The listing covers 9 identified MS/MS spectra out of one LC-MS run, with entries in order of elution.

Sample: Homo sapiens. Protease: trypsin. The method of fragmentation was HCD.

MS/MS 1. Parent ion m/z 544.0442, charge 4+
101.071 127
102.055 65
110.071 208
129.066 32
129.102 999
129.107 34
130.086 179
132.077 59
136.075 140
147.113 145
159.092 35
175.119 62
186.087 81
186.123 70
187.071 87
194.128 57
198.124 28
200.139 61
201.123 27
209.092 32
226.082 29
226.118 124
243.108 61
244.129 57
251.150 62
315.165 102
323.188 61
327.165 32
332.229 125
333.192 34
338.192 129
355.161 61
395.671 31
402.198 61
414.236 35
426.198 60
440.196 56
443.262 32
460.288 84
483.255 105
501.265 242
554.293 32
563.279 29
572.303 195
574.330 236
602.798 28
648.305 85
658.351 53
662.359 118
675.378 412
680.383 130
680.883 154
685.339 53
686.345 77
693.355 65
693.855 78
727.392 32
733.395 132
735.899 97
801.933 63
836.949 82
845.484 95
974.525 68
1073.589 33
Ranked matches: {"KADSVANQGTKVEGITNQGKK": "99%"}
Peak assignments: 147.113 [y1], 332.229 [y3], 460.288 [y4], 574.330 [y5], 675.378 [y6], 338.192 [y6++], 845.484 [y8], 974.525 [y9], 1073.589 [y10], 680.383 [y13++], 836.949 [y16++], 200.139 [b2], 315.165 [b3], 402.198 [b4], 501.265 [b5], 572.303 [b6], 686.345 [b7], 693.355 [b14++], 129.102 [y1-H2O], 130.086 [y1-NH3], 443.262 [y4-NH3], 658.351 [y6-NH3], 414.236 [y8-H2O++], 735.899 [y14-NH3++], 483.255 [b5-H2O], 554.293 [b6-H2O], 186.087 [internal AN], 186.123 [internal GK], 187.071 [internal AD], 243.108 [internal NQ], 101.071 [Imm-Q], 102.055 [Imm-E], 680.883 [y13++ iso1], 693.855 [b14++ iso1]

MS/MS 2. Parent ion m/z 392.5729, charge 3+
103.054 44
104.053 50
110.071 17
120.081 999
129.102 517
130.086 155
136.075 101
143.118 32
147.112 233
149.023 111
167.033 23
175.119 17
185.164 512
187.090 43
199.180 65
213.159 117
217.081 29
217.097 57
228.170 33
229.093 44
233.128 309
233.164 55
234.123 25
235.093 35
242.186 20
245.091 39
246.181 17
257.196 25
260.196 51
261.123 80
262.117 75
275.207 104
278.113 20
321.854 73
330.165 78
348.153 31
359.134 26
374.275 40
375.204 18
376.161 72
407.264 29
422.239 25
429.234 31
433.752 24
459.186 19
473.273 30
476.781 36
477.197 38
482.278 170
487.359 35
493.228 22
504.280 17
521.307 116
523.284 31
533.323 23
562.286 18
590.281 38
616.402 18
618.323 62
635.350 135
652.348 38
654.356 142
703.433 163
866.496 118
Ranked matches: {"IVPYSELVKK": "99%"}
Peak assignments: 147.112 [y1], 275.207 [y2], 374.275 [y3], 487.359 [y4], 616.402 [y5], 703.433 [y6], 866.496 [y7], 433.752 [y7++], 482.278 [y8++], 321.854 [y8+++], 213.159 [b2], 473.273 [b4], 129.102 [y1-H2O], 130.086 [y1-NH3], 257.196 [y2-H2O], 185.164 [a2], 330.165 [internal SEL], 348.153 [internal PYS], 429.234 [internal SELV], 477.197 [internal PYSE], 493.228 [internal YSEL], 590.281 [internal PYSEL], 136.075 [Imm-Y]

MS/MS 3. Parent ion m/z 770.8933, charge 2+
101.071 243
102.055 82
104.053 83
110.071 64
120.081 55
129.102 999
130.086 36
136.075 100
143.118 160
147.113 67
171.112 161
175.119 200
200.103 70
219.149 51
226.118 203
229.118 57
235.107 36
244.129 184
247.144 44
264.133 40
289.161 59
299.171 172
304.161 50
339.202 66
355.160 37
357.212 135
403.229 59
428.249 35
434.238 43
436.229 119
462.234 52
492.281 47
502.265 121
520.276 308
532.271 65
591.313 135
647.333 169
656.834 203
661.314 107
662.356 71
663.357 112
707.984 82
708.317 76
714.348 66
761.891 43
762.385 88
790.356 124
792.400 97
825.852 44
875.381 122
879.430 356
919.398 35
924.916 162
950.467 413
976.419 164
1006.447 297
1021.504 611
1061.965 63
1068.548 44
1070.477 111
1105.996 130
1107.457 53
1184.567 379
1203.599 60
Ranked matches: {"LDKYAASENIFNR": "99%"}
Peak assignments: 175.119 [y1], 289.161 [y2], 436.229 [y3], 663.357 [y5], 792.400 [y6], 879.430 [y7], 950.467 [y8], 1021.504 [y9], 1184.567 [y10], 656.834 [y11++], 714.348 [y12++], 229.118 [b2], 357.212 [b3], 520.276 [b4], 591.313 [b5], 339.202 [b3-H2O], 502.265 [b4-H2O], 492.281 [a4], 761.891 [precursor-H2O++], 235.107 [internal YA], 244.129 [internal DK], 434.238 [internal KYAA], 102.055 [Imm-E], 120.081 [Imm-F], 136.075 [Imm-Y]

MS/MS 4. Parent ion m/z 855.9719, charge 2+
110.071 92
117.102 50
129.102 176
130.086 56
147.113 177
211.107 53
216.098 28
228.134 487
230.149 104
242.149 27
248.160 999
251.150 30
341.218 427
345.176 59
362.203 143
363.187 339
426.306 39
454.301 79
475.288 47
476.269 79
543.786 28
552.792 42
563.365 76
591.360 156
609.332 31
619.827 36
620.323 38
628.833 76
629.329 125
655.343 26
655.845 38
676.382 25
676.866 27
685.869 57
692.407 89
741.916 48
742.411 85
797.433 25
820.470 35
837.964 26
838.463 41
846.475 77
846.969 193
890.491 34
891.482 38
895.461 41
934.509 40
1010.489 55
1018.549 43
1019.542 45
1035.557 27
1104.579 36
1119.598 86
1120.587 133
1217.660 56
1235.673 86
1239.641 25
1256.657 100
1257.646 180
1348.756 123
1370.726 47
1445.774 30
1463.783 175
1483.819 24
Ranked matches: {"VQLLHTQNTSLIN[Deamidated]TK": "99%"}
Peak assignments: 147.113 [y1], 248.160 [y2], 363.187 [y3], 476.269 [y4], 676.382 [y6], 891.482 [y8], 1019.542 [y9], 1120.587 [y10], 1257.646 [y11], 629.329 [y11++], 1370.726 [y12], 685.869 [y12++], 1483.819 [y13], 742.411 [y13++], 228.134 [b2], 341.218 [b3], 454.301 [b4], 591.360 [b5], 692.407 [b6], 820.470 [b7], 934.509 [b8], 1035.557 [b9], 1235.673 [b11], 1348.756 [b12], 1463.783 [b13], 129.102 [y1-H2O], 130.086 [y1-NH3], 230.149 [y2-H2O], 345.176 [y3-H2O], 1239.641 [y11-H2O], 620.323 [y11-H2O++], 676.866 [y12-H2O++], 797.433 [y14-H2O++], 211.107 [b2-NH3], 1104.579 [b10-H2O], 552.792 [b10-H2O++], 1217.660 [b11-H2O], 609.332 [b11-H2O++], 1445.774 [b13-H2O], 426.306 [a4], 563.365 [a5], 846.969 [precursor-H2O++], 216.098 [internal NT], 242.149 [internal QL], 251.150 [internal LH], 110.071 [Imm-H]

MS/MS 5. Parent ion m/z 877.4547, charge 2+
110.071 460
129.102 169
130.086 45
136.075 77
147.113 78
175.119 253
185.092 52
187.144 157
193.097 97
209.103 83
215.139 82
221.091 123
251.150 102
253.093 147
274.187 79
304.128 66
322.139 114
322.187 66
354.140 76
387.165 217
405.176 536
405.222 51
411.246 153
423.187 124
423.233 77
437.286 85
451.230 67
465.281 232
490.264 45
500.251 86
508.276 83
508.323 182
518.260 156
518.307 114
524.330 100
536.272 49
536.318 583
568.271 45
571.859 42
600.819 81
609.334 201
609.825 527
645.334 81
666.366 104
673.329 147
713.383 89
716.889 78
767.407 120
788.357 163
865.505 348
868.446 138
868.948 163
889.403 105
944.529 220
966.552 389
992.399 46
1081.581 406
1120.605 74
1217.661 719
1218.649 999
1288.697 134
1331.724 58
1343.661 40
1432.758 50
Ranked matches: {"GYTTIHDTPMLLHVR": "99%"}
Peak assignments: 175.119 [y1], 274.187 [y2], 411.246 [y3], 524.330 [y4], 865.505 [y7], 966.552 [y8], 1081.581 [y9], 1218.649 [y10], 609.825 [y10++], 1331.724 [y11], 666.366 [y11++], 1432.758 [y12], 716.889 [y12++], 767.407 [y13++], 221.091 [b2], 322.139 [b3], 423.187 [b4], 536.272 [b5], 673.329 [b6], 788.357 [b7], 889.403 [b8], 1343.661 [b12], 600.819 [y10-H2O++], 304.128 [b3-H2O], 405.176 [b4-H2O], 518.260 [b5-H2O], 193.097 [a2], 508.276 [a5], 645.334 [a6], 868.446 [precursor-H2O++], 868.948 [precursor-NH3++], 251.150 [internal IH], 253.093 [internal HD], 354.140 [internal HDT], 110.071 [Imm-H], 136.075 [Imm-Y]
Probably mixed in: LTIHAPPQELGPPVQR (2+, m/z 876.99): 215.139 [b2], 465.281 [b4], 536.318 [b5], 1120.605 [y10], 1217.661 [y11], 1288.697 [y12]

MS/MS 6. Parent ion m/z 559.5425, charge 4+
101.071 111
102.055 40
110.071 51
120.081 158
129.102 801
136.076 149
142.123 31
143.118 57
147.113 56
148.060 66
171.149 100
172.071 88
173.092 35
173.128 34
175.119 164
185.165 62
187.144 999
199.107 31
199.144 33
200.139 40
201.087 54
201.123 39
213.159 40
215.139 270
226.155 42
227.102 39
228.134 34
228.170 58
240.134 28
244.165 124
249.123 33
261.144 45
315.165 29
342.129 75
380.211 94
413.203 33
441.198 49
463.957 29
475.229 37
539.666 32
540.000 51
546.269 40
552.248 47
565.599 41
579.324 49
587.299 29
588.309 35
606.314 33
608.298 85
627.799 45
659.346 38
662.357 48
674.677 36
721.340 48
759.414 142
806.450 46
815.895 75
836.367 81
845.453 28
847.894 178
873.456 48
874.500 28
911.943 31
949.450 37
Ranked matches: {"TLVVKPEDVYAM[Oxidation]NPPKFDR": "99%"}
Peak assignments: 175.119 [y1], 662.357 [y5], 759.414 [y6], 380.211 [y6++], 873.456 [y7], 546.269 [y9++], 627.799 [y10++], 847.894 [y14++], 565.599 [y14+++], 911.943 [y15++], 608.298 [y15+++], 215.139 [b2], 815.895 [y14-CH4SO++], 187.144 [a2], 171.149 [internal VV-CO], 185.165 [internal LV-CO], 199.107 [internal PE-CO], 199.144 [internal VV], 213.159 [internal LV], 226.155 [internal KP], 227.102 [internal PE], 228.170 [internal VK], 342.129 [internal PED], 441.198 [internal PEDV], 102.055 [Imm-E], 120.081 [Imm-F], 136.076 [Imm-Y]

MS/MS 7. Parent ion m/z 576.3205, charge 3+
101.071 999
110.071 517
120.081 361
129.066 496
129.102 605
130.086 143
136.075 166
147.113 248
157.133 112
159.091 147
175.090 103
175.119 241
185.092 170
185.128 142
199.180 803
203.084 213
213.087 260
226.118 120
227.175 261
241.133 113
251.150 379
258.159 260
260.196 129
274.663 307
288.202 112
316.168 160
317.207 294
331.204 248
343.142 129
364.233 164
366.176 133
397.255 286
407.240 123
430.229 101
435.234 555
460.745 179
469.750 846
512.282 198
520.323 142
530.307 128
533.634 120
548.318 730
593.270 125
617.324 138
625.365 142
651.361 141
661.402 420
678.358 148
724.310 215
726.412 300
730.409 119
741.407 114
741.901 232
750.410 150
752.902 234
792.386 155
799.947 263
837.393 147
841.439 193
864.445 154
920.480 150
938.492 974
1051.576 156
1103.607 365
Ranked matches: {"GAPSIHLLPDTLDHLK": "99%"}
Peak assignments: 147.113 [y1], 260.196 [y2], 397.255 [y3], 512.282 [y4], 625.365 [y5], 726.412 [y6], 841.439 [y7], 938.492 [y8], 469.750 [y8++], 1051.576 [y9], 651.361 [y11++], 799.947 [y14++], 533.634 [y14+++], 129.066 [b2], 226.118 [b3], 129.102 [y1-H2O], 130.086 [y1-NH3], 920.480 [y8-H2O], 460.745 [y8-H2O++], 101.071 [a2], 364.233 [internal IHL], 366.176 [internal LDH], 435.234 [internal PSIH], 548.318 [internal PSIHL], 661.402 [internal PSIHLL], 110.071 [Imm-H]

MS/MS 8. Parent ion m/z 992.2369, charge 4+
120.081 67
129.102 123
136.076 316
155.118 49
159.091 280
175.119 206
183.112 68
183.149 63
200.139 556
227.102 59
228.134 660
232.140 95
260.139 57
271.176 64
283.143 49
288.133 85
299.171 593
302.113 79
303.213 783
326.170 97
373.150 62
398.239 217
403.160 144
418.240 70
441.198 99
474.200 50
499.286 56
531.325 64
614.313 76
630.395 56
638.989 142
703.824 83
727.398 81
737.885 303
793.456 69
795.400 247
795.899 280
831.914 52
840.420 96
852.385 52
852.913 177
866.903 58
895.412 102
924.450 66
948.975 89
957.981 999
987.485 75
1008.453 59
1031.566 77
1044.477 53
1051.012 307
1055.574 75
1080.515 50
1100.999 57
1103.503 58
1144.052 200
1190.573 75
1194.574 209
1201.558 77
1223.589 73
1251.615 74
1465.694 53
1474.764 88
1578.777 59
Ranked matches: {"NLAVTDIKAESC[Carbamidomethyl]YLTWDAPLDN[Deamidated]GGSEITHYVIDKR": "99%"}
Peak assignments: 175.119 [y1], 303.213 [y2], 418.240 [y3], 531.325 [y4], 630.395 [y5], 793.456 [y6], 1031.566 [y8], 1474.764 [y13], 737.885 [y13++], 795.400 [y14++], 852.913 [y15++], 957.981 [y17++], 638.989 [y17+++], 1051.012 [y19++], 1144.052 [y20++], 1194.574 [y21++], 1080.515 [y28+++], 228.134 [b2], 299.171 [b3], 398.239 [b4], 499.286 [b5], 614.313 [b6], 727.398 [b7], 1055.574 [b10], 1465.694 [b13], 1578.777 [b14], 840.420 [b15++], 948.975 [y17-H2O++], 924.450 [b16-H2O++], 200.139 [a2], 271.176 [a3], 260.139 [internal TW-CO], 288.133 [internal TW], 302.113 [internal WD], 326.170 [internal PLD], 373.150 [internal WDA], 403.160 [internal TWD], 441.198 [internal PLDN[Deamidated]], 474.200 [internal TWDA], 136.076 [Imm-Y], 159.091 [Imm-W], 795.899 [y14++ iso1]

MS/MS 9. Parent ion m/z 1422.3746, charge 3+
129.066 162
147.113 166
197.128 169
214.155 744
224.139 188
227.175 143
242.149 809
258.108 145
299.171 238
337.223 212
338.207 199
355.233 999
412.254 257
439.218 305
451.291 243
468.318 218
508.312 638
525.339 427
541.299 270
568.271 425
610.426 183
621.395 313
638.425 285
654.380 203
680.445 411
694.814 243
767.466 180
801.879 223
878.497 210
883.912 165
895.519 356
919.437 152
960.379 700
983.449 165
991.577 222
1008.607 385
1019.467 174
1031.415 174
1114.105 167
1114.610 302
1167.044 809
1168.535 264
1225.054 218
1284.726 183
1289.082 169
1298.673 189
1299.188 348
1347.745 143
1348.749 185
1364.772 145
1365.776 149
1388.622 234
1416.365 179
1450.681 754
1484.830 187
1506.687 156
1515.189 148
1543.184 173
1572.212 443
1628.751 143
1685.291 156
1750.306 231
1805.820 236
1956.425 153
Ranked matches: {"QILLGIQELLNEPNIQDPAQAEAYTIYC[Carbamidomethyl]QNRVEYEK as its M+1 isotope": "85%"}
Peak assignments: 147.113 [y1], 439.218 [y3], 1388.622 [y10], 694.814 [y10++], 801.879 [y12++], 983.449 [y15++], 1167.044 [y19++], 1450.681 [y24++], 1515.189 [y25++], 1572.212 [y26++], 1628.751 [y27++], 1685.291 [y28++], 242.149 [b2], 355.233 [b3], 468.318 [b4], 525.339 [b5], 638.425 [b6], 895.519 [b8], 1008.607 [b9], 1364.772 [b12], 1506.687 [y25-NH3++], 224.139 [b2-H2O], 337.223 [b3-H2O], 338.207 [b3-NH3], 451.291 [b4-NH3], 508.312 [b5-NH3], 621.395 [b6-NH3], 878.497 [b8-NH3], 991.577 [b9-NH3], 1347.745 [b12-NH3], 214.155 [a2], 610.426 [a6], 1416.365 [precursor-NH3+++], 227.175 [internal IL], 258.108 [internal QE], 299.171 [internal GIQ], 412.254 [internal LGIQ], 568.271 [internal PNIQD], 1348.749 [b12-NH3 iso1], 1365.776 [b12 iso1]